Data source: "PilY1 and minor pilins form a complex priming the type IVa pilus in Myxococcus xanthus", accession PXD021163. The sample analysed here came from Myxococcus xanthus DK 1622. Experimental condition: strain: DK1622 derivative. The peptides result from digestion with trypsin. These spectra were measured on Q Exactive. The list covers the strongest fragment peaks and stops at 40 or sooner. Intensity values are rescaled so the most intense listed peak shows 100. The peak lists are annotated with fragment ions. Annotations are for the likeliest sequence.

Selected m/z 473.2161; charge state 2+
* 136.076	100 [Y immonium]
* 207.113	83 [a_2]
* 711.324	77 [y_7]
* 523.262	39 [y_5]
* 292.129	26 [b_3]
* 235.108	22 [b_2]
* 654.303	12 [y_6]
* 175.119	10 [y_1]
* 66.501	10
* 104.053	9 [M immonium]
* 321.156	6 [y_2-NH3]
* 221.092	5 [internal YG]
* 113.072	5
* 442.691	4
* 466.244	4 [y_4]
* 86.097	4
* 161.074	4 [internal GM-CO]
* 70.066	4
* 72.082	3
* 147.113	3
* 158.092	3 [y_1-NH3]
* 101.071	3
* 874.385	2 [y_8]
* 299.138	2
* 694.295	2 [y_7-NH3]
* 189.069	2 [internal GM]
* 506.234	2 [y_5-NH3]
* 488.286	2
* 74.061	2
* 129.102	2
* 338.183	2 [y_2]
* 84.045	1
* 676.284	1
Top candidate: AYGMGGAYR
Confidence: near certain
Formula: C41H60N12O12S
Calculated monoisotopic mass: 944.4174 Da
Precursor mass error: +0.2 ppm
Cleavages seen: 7 of 8
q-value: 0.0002